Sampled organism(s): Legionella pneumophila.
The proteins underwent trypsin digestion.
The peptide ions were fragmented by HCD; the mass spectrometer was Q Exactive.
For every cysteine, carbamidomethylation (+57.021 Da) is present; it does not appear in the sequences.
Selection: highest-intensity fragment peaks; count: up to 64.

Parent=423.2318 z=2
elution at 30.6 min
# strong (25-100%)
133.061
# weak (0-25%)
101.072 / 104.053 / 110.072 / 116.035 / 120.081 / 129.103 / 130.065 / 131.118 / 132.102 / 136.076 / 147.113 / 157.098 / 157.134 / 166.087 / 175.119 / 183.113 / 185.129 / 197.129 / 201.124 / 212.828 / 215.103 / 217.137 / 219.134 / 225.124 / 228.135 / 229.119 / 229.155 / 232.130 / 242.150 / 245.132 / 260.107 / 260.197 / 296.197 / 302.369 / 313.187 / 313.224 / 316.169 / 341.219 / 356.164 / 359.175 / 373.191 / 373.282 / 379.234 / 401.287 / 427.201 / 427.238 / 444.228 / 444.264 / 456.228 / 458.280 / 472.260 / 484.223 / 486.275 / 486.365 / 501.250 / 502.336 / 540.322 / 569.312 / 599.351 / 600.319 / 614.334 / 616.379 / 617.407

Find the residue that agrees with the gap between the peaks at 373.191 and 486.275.
A gap of 113.084 fits leucine or isoleucine (L/I), residue mass 113.084.

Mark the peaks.
y1 (133.061); y2 (232.130); b2 (242.150); b3 (373.191); b4 (486.275); b6 (614.334); y1-17 (116.035); y2-17 (215.103); b2-17 (225.124); b3-17 (356.164); a4 (458.280); internal-GV-28 (129.103); internal-GV (157.098); internal-LA-28 (157.134); internal-LA (185.129); internal-ML-28 (217.137); internal-AGV (228.135); internal-ML (245.132); internal-QM (260.107); internal-MLA (316.169); internal-LAGV (341.219); internal-QMLA (444.228); imm Q (101.072); imm M (104.053)

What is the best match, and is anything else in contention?
LQMLAGVN (0.95)

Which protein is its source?
Chaperonin GroEL (groEL, P69050), residues 13 to 20; number of other genes with the same peptide: 2.

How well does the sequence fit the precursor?
With a calculated m/z of 423.2311, the error comes to +1.6 ppm.